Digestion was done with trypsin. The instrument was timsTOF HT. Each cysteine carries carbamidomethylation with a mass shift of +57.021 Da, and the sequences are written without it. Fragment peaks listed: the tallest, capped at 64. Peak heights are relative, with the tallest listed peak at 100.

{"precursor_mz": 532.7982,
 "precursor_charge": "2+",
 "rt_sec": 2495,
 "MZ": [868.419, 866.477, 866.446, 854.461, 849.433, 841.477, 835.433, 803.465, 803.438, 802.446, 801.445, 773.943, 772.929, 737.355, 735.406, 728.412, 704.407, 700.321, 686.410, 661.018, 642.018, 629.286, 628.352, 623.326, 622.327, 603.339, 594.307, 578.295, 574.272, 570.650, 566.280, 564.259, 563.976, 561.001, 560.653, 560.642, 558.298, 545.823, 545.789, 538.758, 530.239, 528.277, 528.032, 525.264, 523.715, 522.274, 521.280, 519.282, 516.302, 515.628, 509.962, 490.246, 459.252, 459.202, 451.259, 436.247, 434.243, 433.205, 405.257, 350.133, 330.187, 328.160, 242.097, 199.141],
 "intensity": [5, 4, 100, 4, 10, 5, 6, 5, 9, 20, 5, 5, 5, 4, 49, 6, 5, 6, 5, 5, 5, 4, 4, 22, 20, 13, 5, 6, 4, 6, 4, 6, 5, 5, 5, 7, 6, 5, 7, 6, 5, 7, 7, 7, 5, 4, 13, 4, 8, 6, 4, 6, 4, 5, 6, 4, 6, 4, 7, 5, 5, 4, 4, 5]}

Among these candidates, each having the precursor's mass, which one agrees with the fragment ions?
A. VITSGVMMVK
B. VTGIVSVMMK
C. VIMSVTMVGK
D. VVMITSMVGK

Final answer: D, VVMITSMVGK. Matches among the b and y ions: 0 for A, 0 for B, 1 for C and 7 for D.

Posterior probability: 99%
Identified fragments:
y8	866.446
y7	735.406
y6	622.327
y5	521.280
y8-NH3	849.433
y4	434.243
b3	330.187
b2	199.141